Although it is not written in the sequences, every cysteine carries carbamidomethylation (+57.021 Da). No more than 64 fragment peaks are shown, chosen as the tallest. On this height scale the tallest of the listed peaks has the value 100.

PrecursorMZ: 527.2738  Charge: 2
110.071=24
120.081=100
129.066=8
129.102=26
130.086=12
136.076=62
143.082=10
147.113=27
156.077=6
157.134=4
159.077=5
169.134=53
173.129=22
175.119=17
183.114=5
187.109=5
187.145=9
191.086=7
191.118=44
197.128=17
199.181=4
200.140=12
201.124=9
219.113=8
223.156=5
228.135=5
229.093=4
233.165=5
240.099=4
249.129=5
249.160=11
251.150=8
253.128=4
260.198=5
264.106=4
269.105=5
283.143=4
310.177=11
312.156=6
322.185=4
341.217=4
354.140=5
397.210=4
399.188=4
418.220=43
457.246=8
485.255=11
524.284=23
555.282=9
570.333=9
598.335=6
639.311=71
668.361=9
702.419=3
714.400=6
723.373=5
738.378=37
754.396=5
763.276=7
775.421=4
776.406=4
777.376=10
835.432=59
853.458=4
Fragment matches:
y1: 175.119
y4: 524.284
y5: 639.311
y6: 738.378
y7: 835.432
y7++: 418.220
b2: 219.113
a2: 191.118
int. PV-CO: 169.134
int. PV: 197.128
int. PVD: 312.156
int. PVDS: 399.188
imm(F): 120.081
imm(Y): 136.076
Candidates, best first: {"AFPVDSYVR": "high"}
PTMs: none; Elemental formula: C49H72N12O14; Calculated mass: 1052.5291 Da; Explained intensity: 58%; Cleavages seen: 5 of 8; Observed mass: 1052.533 Da
Probable second peptide in the scan: HIYAISSAALSASYK [z=3] - y1 147.113, b2 251.150, y2 310.177, y3 397.210, b4 485.255, y5 555.282, b5 598.335, y6 668.361

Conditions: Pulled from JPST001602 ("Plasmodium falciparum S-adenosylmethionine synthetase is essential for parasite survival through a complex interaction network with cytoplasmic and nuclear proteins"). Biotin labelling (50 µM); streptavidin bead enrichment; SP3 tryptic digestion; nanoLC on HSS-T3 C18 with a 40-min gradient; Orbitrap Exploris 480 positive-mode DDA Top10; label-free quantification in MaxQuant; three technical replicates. Conditions of this sample: organism: Plasmodium falciparum; strain: NF54; extract: streptavidin pull-down of biotinylated proteins; method: nanoLC-MS/MS Orbitrap Exploris 480 DDA positive mode. Protease for the digest: trypsin. Fragment ions were generated by HCD.